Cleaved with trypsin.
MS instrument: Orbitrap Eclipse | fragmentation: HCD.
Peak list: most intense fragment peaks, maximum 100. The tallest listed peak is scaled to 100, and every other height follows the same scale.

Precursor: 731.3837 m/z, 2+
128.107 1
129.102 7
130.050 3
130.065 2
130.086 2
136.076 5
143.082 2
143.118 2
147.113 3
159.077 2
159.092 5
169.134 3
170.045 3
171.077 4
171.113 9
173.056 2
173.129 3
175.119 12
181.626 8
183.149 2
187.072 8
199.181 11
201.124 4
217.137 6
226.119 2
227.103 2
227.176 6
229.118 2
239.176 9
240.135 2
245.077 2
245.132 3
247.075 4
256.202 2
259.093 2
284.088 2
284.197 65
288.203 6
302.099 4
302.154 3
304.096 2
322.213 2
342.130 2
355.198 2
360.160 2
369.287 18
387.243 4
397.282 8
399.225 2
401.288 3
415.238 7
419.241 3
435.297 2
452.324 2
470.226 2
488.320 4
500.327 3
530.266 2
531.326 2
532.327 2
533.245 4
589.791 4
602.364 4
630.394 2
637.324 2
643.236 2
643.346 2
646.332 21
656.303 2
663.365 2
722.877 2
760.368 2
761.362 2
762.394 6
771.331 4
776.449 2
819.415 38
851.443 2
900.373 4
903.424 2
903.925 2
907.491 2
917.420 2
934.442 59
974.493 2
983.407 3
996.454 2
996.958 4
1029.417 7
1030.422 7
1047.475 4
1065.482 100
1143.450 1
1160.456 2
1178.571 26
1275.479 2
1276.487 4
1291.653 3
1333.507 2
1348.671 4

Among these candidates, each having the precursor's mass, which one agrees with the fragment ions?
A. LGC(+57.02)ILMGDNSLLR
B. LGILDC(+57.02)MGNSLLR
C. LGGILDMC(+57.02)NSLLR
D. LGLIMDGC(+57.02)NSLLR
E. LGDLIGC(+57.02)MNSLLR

Candidate D. b and y ions matched: 9 for A, 15 for B, 10 for C, 19 for D and 10 for E.

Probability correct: 99%
What each peak is: 175.12 y1, 288.20 y2, 401.29 y3, 488.32 y4, 602.36 y5, 762.39 y6, 819.42 y7, 934.44 y8, 1065.48 y9, 533.25 y9++, 1178.57 y10, 589.79 y10++, 1291.65 y11, 646.33 y11++, 1348.67 y12, 171.11 b2, 284.20 b3, 397.28 b4, 643.35 b6, 917.42 y8-NH3, 1047.48 y9-H2O, 637.32 y11-H2O++, 143.12 a2, 256.20 a3, 369.29 a4, 173.06 DG internal, 173.13 SL-CO internal, 199.18 LI-CO internal, 201.12 SL internal, 217.14 IM-CO internal, 227.18 LI internal, 245.13 IM internal, 247.08 MD internal, 304.10 MDG internal, 360.16 IMD internal, 415.24 GLIM internal